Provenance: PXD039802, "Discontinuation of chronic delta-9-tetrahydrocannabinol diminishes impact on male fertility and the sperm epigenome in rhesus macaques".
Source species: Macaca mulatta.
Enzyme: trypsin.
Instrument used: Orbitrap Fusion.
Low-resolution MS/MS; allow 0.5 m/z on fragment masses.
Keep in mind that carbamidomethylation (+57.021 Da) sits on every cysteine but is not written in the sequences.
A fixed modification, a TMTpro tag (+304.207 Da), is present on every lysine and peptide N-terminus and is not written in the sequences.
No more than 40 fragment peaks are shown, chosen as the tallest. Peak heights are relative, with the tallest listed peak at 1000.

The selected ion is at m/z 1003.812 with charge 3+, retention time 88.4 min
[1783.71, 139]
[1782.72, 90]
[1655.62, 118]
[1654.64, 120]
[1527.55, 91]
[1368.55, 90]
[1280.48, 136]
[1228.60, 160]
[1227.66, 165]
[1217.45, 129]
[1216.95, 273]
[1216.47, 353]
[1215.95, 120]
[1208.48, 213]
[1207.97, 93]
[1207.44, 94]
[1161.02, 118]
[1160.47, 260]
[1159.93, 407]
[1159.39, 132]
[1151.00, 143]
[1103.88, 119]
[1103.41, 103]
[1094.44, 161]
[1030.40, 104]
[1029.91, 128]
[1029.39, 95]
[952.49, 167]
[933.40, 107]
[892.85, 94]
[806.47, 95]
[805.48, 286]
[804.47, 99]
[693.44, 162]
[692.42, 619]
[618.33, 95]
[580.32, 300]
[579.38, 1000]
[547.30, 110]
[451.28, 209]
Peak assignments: 451.28 y1, 547.30 b2, 579.38 y3, 580.32 y3 isotope, 618.33 b3, 692.42 y4, 693.44 y4 isotope, 804.47 b5, 805.48 y5, 806.47 y5 isotope, 933.40 b6, 952.49 y6, 1029.39 b15++, 1030.40 y15-NH3++ or y15-H2O++, 1103.88 y16++, 1159.93 b17++, 1207.44 b18-H2O++ or b18-NH3++, 1208.48 b8, 1216.47 b18++, 1227.66 y8, 1228.60 y8 isotope, 1280.48 b20++, 1368.55 b9, 1654.64 b12, 1655.62 b12 isotope, 1782.72 b13
Assignment: LEAGEECDCGTQQN[Deamidated]CFLLGAK (more likely than not); else LEAGEECDCGTQ[Deamidated]QNCFLLGAK (less likely); else LEAGEECDCGTQQ[Deamidated]NCFLLGAK (less likely)
Too few site-determining ions to place the modification firmly.
Neutral mass: 3008.414 Da